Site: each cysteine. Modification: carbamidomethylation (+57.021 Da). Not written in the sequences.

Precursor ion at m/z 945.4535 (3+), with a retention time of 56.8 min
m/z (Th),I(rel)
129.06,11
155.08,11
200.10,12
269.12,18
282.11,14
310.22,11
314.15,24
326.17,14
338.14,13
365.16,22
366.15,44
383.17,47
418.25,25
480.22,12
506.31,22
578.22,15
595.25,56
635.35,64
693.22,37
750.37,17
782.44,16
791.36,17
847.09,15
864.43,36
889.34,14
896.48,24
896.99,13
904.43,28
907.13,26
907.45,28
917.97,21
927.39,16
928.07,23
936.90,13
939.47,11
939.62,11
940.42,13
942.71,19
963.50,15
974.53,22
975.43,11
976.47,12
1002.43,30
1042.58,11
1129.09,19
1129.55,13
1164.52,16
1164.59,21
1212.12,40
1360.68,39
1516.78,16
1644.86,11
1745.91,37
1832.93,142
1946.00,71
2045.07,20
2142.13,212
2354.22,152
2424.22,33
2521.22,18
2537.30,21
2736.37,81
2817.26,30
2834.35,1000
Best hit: AGANS(+79.97)PDPVISTQRPVSNVNDEFLAR [confident, 99%]
Modified residues: phosphorylation on S5
Theoretical neutral mass: 2833.3396 Da
Precursor mass error: -0.3 ppm
Matched intensity: 76%
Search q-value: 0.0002
Residues whose order the peaks leave open: A1-G2, P15-N18, F23-R26
What each peak is: 506.31: y4; 635.35: y5; 750.37: y6; 864.43: y7; 963.50: y8; 1360.68: y12; 1516.78: y13; 1644.86: y14; 1745.91: y15; 1832.93: y16; 1946.00: y17; 2045.07: y18; 2142.13: y19; 1129.09: y20²⁺; 2354.22: y21; 2521.22: y22; 129.06: b2; 200.10: b3; 314.15: b4; 693.22: b7; 889.34: b9; 1002.43: b10; 1212.12: y22-H3PO4²⁺; 2537.30: y23-H3PO4; 383.17: b5-H3PO4; 480.22: b6-H3PO4; 595.25: b7-H3PO4; 791.36: b9-H3PO4; 2834.35: parent

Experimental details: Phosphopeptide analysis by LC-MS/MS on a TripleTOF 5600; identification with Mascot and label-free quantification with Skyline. Sample details: organism: Physcomitrella patens. The digesting enzyme was trypsin. Which instrument? TripleTOF 5600.